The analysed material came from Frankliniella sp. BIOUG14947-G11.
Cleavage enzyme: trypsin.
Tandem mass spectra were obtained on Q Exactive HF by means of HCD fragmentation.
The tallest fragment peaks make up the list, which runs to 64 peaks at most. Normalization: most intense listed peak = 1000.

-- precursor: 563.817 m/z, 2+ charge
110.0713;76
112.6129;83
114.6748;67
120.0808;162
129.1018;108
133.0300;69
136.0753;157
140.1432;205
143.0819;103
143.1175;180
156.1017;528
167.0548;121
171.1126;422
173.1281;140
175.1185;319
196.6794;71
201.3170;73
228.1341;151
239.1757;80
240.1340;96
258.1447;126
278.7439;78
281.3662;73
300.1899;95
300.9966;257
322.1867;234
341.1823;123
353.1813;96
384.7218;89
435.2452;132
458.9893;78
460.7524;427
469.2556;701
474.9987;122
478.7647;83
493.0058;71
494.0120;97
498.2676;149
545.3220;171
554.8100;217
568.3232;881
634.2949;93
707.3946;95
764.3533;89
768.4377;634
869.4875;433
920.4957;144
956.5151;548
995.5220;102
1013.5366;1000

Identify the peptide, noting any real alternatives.
LGSTK[+72.0211]VFFR
ID confidence: good, 90%
Next best: nothing close

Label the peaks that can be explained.
1013.5366 y8; 568.3232 y4; 469.2556 y3; 768.4377 y5; 956.5151 y7; 869.4875 y6; 171.1126 b2; 175.1185 y1; 322.1867 y2; 554.8100 precursor-18(2+); 143.1175 a2; 120.0808 immonium F; 498.2676 y8-18(2+); 435.2452 y6(2+); 258.1447 b3; 341.1823 b4-18; 995.5220 y8-18; 240.1340 b3-18; 300.1899 int(K[+72.0211]V); 384.7218 y5(2+); 478.7647 y7(2+)

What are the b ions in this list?
b2 and b3.

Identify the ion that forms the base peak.
The peak at m/z 1013.5366 belongs to y8, i.e. the last 8 residues (GSTKVFFR), charge 1+.